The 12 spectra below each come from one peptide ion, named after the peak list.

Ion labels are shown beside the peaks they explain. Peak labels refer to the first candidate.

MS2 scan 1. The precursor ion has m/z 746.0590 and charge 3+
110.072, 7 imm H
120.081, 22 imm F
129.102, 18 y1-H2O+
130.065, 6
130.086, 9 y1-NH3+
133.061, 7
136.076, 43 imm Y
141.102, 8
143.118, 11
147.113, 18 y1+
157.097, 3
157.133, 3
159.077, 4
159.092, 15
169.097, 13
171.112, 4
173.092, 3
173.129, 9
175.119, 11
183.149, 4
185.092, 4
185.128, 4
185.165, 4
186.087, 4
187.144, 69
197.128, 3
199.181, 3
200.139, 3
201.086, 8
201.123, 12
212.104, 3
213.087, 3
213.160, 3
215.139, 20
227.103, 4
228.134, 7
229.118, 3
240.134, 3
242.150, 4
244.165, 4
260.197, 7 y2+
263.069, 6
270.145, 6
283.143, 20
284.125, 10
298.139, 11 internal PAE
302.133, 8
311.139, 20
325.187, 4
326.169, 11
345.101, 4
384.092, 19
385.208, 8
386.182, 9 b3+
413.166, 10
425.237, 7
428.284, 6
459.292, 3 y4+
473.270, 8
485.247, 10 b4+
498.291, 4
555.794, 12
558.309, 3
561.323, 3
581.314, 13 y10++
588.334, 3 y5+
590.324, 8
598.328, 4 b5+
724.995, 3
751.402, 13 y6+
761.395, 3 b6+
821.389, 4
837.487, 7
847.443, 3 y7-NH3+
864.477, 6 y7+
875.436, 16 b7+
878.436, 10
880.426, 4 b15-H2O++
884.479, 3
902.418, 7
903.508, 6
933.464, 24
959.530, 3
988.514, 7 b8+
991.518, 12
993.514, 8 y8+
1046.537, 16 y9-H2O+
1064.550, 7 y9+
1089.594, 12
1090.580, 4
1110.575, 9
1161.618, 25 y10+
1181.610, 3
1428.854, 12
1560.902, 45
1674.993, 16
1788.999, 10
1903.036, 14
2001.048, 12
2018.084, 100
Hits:
- FTHVLYNLSPAELYEQAIK (high, 99%)
Modified residues: none

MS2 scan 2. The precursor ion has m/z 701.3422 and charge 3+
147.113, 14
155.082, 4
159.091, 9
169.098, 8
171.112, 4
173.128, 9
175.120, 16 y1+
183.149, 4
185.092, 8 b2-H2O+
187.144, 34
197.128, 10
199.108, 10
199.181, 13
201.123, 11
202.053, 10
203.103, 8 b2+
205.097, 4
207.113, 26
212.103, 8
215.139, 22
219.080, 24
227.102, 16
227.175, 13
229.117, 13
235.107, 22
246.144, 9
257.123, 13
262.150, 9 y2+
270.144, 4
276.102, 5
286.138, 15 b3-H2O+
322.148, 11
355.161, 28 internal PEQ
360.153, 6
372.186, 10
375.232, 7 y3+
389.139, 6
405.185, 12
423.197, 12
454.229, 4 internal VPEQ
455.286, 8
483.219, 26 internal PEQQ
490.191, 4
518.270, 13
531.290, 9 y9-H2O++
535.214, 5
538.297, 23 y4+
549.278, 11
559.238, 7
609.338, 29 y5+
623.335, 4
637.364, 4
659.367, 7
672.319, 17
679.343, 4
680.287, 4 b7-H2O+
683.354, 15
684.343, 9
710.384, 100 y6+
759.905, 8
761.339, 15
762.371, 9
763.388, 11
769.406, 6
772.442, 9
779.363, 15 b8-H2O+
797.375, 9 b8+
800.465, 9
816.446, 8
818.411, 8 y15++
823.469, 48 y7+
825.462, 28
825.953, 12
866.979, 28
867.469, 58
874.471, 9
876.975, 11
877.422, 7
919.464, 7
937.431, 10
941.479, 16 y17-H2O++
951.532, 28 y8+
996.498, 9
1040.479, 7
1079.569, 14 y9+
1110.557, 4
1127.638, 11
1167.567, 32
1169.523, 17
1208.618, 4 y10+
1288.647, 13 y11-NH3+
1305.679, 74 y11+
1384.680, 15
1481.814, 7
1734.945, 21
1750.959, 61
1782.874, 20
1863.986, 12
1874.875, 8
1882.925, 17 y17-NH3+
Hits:
- TTTYGSSVPEQQITAYLSR (fairly high, 90%)
Modified residues: none

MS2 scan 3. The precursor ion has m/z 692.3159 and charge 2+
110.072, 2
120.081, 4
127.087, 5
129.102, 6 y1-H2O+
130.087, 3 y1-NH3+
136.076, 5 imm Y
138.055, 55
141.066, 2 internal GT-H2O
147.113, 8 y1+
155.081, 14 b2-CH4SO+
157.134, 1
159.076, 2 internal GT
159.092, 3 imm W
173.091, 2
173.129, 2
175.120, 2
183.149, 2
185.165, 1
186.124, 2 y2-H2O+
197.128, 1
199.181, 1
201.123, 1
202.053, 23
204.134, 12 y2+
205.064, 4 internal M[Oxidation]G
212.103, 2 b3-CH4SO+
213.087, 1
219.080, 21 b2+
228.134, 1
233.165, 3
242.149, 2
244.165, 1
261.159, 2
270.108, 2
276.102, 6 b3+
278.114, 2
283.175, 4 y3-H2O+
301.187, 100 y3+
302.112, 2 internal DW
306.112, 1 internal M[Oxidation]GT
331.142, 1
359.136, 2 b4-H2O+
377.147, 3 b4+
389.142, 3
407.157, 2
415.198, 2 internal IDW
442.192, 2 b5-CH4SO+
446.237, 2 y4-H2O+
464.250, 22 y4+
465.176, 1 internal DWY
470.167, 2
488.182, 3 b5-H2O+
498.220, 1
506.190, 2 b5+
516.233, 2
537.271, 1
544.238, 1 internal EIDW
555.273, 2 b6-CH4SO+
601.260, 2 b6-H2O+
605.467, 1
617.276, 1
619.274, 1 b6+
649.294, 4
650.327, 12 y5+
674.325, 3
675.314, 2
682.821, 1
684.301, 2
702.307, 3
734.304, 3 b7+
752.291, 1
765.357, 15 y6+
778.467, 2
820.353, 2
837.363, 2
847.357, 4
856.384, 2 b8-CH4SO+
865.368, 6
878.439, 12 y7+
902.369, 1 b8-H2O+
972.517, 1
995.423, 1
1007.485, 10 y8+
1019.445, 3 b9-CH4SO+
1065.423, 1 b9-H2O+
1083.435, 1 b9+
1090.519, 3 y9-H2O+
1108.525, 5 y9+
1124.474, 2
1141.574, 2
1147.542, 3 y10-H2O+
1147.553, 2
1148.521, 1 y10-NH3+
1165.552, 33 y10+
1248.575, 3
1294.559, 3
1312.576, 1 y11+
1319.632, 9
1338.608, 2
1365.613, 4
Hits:
- AM[Oxidation]GTEIDWYPGK (high, 99%)
Modified residues: oxidation on M2

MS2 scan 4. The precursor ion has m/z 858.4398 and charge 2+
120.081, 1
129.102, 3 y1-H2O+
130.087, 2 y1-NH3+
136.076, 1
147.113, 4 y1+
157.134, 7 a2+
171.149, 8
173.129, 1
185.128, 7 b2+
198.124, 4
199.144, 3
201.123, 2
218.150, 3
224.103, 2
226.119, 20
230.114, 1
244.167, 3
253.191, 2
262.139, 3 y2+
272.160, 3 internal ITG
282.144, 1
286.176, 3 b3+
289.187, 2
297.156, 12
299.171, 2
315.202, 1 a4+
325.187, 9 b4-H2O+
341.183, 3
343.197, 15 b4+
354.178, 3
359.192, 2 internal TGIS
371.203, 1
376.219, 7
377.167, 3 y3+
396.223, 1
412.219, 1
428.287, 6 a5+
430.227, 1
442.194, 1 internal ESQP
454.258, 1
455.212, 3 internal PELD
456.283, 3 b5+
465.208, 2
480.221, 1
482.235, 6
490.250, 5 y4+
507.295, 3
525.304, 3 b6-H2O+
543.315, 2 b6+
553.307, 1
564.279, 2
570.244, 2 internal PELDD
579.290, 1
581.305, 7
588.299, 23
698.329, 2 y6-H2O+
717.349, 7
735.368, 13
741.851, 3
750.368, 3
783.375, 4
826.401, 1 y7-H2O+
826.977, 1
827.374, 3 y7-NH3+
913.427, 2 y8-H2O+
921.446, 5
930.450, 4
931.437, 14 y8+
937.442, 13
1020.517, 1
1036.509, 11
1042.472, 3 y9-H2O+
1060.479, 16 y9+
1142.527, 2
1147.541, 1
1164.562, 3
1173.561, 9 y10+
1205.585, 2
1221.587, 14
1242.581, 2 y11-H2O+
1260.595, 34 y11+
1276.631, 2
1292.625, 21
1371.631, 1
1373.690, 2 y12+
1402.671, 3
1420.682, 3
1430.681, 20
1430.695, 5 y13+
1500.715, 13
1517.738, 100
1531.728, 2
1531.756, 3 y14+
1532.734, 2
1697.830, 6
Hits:
- AITGISIESQPELDDK (high, 99%)
Modified residues: none

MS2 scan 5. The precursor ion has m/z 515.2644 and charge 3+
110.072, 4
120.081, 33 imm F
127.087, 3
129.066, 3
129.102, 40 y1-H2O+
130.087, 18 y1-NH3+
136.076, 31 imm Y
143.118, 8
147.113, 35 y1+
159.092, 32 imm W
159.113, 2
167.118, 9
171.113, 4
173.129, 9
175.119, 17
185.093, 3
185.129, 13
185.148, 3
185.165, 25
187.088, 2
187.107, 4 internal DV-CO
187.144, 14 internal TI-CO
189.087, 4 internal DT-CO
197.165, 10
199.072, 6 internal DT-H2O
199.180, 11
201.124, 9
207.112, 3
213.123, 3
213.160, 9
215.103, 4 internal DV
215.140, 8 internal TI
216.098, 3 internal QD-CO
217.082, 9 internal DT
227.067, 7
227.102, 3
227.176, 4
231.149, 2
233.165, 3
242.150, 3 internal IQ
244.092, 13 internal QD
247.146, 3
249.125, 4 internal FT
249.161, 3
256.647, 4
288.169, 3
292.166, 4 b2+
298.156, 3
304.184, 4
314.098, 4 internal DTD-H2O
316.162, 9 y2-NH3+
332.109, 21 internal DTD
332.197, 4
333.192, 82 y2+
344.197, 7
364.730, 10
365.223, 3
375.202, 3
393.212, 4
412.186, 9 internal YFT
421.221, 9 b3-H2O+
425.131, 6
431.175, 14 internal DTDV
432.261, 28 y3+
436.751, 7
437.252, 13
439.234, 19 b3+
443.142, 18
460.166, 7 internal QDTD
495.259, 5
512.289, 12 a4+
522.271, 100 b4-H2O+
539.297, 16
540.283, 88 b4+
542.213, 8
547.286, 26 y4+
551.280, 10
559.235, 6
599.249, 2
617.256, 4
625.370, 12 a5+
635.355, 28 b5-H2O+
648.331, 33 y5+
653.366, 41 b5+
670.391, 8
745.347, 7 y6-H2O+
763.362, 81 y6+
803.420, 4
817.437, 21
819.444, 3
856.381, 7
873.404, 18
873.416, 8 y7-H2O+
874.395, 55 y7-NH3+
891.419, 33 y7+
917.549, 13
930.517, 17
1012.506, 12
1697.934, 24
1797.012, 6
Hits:
- KYFTIQDTDVWK (high, 99%)
Modified residues: none
Source protein: MATH domain-containing protein (At3g20370, A0A384KW99)

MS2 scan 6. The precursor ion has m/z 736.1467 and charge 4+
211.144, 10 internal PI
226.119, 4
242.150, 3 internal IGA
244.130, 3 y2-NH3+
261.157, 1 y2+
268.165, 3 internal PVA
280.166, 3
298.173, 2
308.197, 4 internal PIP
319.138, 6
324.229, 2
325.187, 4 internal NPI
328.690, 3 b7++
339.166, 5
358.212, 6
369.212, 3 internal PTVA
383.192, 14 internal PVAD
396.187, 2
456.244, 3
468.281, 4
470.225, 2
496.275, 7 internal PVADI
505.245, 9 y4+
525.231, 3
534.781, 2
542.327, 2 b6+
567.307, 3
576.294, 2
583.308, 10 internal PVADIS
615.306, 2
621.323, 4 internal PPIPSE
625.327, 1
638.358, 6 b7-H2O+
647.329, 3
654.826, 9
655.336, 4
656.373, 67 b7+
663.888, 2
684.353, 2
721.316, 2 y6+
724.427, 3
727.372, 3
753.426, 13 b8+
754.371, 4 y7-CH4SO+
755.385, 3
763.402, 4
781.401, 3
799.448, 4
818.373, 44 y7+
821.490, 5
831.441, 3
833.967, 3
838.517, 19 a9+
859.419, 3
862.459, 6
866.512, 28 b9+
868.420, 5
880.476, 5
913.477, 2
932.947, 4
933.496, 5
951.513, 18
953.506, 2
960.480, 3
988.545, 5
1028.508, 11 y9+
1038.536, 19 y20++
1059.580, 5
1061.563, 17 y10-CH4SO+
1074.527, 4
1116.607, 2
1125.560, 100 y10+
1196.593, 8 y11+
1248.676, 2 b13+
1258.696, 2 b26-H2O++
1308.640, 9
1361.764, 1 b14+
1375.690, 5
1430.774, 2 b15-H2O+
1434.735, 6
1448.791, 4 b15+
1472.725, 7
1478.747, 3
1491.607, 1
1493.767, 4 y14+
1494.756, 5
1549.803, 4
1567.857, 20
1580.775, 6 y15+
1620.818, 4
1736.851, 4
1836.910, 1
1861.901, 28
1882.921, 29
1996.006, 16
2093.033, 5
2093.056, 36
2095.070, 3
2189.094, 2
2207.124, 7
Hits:
- KIGAATNPIPVADISPTVAPPIPSEPM[Oxidation]NK (high, 98%)
Modified residues: oxidation on M27

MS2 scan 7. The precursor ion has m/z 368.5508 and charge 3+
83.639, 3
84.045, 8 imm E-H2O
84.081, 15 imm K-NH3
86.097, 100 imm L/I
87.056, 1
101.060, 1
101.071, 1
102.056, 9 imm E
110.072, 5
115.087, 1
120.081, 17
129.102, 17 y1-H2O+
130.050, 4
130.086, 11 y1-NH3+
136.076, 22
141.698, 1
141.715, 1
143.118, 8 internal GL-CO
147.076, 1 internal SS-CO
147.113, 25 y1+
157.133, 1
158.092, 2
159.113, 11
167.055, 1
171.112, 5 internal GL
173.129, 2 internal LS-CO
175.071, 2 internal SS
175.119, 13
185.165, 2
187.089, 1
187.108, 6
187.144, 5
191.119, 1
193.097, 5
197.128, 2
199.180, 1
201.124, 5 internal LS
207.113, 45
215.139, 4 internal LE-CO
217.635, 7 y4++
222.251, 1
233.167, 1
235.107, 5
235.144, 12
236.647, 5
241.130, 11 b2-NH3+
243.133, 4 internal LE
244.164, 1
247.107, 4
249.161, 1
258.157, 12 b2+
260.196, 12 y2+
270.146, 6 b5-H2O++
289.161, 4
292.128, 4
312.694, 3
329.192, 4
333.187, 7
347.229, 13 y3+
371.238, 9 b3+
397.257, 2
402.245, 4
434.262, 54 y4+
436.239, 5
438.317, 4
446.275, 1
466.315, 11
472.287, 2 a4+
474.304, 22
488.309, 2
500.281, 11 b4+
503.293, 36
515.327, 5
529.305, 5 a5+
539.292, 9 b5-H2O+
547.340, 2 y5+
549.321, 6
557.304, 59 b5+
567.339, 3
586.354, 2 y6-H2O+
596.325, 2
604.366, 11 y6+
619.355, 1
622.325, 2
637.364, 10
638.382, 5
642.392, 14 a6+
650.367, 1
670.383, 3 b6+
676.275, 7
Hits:
- TRLEGLSSIK (high, 99%)
Modified residues: none

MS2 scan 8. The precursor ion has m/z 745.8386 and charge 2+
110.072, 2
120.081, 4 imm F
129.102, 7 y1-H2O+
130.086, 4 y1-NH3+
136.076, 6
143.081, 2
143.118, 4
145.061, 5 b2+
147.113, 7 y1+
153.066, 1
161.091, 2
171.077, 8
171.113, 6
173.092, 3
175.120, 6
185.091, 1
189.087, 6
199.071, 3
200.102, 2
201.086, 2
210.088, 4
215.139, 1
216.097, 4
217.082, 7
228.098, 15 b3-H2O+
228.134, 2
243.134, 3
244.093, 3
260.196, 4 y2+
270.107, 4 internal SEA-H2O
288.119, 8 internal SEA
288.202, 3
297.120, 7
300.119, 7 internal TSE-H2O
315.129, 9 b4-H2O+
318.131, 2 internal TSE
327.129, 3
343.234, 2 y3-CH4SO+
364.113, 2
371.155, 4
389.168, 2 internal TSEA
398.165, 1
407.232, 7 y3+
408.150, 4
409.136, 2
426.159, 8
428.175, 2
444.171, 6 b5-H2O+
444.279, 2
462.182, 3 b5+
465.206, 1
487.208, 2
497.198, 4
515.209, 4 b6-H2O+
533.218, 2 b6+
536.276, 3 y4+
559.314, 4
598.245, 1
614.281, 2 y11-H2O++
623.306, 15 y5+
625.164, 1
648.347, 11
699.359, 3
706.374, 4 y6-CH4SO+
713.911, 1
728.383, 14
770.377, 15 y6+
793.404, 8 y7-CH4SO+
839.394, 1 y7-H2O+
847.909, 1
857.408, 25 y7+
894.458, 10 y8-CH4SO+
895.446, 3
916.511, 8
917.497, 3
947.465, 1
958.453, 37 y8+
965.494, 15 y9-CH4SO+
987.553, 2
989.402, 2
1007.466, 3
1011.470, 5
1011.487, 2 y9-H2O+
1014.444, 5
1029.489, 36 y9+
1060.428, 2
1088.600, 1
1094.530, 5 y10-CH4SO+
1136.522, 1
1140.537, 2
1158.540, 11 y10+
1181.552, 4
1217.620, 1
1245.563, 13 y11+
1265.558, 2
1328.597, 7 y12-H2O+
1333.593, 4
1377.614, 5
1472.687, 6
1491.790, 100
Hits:
- GSTSEATSFSEM[Oxidation]LK (high, 99%)
Modified residues: oxidation on M12

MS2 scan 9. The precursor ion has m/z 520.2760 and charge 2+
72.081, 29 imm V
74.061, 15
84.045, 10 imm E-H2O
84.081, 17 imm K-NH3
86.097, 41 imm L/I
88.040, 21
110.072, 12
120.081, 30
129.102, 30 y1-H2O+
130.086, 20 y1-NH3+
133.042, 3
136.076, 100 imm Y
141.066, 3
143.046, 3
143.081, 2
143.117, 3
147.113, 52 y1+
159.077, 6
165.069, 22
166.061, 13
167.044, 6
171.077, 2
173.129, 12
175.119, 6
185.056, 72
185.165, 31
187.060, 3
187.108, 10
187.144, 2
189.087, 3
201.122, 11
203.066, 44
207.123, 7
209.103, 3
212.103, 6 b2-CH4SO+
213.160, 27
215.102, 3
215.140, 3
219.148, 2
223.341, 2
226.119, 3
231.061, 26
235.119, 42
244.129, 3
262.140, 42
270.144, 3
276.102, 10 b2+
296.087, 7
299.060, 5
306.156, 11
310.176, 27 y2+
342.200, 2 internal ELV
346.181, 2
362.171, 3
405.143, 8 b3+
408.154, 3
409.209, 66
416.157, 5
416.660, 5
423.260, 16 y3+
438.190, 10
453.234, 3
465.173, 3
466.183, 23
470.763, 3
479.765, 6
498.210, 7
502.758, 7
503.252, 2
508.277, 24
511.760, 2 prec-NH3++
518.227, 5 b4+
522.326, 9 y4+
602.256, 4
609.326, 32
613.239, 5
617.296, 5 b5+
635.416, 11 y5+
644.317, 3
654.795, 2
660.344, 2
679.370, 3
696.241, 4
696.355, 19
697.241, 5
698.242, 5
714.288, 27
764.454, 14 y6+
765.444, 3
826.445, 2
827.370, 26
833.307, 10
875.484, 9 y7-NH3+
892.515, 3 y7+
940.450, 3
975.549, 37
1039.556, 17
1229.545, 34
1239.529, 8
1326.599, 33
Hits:
- M[Oxidation]QELVLYK (high, 99%)
Modified residues: oxidation on M1

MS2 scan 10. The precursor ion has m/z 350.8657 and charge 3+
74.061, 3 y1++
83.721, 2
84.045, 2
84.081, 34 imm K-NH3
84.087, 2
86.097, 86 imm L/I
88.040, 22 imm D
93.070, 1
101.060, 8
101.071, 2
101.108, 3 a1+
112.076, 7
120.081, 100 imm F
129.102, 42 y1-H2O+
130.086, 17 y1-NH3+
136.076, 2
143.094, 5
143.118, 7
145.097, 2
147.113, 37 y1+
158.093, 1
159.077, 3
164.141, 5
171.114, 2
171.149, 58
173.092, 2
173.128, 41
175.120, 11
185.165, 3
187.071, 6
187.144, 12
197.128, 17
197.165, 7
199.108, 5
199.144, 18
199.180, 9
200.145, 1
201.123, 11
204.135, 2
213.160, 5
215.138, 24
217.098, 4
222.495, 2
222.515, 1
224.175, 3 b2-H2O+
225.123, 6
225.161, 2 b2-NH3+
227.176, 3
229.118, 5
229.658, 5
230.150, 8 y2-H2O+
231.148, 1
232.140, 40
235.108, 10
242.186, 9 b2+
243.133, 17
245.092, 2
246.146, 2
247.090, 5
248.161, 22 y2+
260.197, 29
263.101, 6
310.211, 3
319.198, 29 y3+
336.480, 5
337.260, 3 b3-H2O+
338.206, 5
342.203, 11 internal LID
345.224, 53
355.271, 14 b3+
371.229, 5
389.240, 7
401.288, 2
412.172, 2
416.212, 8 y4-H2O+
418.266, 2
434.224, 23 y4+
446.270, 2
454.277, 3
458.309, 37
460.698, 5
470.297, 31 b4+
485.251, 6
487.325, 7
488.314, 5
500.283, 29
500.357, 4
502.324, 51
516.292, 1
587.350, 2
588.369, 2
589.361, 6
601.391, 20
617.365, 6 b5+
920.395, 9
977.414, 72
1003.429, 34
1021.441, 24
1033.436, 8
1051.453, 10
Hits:
- KLIDFDATK (high, 99%)
Modified residues: none

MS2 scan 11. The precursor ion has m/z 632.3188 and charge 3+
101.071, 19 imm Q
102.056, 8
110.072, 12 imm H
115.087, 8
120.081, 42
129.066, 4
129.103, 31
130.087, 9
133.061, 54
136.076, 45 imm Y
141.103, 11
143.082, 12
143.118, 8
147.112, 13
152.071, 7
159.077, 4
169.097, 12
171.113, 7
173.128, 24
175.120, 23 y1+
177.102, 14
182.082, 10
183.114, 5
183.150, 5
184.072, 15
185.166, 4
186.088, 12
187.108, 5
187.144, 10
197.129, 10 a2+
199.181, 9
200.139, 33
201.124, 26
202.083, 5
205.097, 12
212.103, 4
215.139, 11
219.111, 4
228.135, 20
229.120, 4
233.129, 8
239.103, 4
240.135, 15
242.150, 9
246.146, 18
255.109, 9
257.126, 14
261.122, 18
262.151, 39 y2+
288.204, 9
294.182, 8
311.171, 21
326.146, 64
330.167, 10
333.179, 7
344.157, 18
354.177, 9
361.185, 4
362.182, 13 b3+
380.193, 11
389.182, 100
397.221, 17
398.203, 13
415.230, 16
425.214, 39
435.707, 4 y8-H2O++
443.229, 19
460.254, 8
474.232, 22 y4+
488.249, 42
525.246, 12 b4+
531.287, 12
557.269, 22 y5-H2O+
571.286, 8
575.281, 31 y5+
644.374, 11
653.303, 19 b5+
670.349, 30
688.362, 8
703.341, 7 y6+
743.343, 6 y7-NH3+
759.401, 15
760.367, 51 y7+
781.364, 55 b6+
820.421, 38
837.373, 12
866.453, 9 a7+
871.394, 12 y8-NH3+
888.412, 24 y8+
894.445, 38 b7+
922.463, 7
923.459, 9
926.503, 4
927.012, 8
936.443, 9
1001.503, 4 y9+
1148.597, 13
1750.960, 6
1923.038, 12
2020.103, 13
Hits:
- [Gln->pyro-Glu]-QLHYQQILQGQTPDSR (high, 99%)
Modified residues: cyclisation to pyroglutamate on the N-terminus

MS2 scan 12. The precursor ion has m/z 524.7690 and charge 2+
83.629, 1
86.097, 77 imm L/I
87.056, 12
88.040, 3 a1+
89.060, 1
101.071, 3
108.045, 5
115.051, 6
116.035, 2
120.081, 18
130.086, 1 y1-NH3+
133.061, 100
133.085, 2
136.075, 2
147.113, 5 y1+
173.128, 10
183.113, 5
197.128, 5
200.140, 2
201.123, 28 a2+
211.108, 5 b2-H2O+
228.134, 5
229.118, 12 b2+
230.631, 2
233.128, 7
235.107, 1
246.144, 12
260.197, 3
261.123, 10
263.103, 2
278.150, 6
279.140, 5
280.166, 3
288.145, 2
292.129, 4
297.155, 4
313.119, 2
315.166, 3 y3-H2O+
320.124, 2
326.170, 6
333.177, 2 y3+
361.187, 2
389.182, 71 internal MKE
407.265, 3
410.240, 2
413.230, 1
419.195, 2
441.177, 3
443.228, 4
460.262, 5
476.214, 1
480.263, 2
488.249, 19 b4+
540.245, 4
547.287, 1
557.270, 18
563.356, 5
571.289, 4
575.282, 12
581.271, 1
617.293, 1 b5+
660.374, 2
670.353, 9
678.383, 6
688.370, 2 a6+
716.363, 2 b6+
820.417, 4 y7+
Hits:
- DIMKEVEGK (fairly high, 95%)
Modified residues: none

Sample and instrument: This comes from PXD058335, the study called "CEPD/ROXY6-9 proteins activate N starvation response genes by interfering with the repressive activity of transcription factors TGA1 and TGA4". Sample species: Arabidopsis thaliana. Protease for the digest: trypsin. Tandem mass spectra were obtained on Q Exactive HF. Fragment peaks have been charge-reduced to 1+ wherever their charge could be determined.